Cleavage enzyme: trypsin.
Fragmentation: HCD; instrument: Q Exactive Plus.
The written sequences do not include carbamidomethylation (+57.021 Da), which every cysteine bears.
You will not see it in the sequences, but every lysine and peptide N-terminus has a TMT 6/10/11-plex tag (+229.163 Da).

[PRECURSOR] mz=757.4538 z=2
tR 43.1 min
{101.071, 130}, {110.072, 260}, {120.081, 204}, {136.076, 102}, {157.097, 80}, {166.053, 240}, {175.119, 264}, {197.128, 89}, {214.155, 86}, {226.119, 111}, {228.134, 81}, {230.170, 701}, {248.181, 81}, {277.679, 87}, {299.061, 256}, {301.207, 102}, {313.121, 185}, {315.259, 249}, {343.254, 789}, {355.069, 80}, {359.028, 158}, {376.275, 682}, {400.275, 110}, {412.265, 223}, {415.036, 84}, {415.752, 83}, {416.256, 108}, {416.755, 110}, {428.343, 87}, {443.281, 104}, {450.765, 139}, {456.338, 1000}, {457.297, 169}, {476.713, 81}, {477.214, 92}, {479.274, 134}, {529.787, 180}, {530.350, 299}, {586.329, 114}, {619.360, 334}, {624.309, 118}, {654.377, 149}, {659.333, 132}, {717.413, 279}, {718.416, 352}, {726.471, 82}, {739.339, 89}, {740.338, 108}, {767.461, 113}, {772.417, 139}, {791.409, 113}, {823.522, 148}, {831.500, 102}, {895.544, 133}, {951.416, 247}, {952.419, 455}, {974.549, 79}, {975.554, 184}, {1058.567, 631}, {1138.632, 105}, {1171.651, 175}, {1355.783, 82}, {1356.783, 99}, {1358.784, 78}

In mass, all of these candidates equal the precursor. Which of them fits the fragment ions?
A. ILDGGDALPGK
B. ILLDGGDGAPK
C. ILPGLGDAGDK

C, sequence ILPGLGDAGDK. Series b and y, matched ions: 9 for A, 8 for B and 11 for C.

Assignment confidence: very high
What each peak is: int GLG 228.134 | tag ion 230.170 | a1 315.259 | b1 343.254 | y1 376.275 | a2 428.343 | b2 456.338 | y9^2 529.787 | y10^2 586.329 | y4 619.360 | y6 791.409 | b7 895.544 | y9 1058.567 | b10 1138.632 | y10 1171.651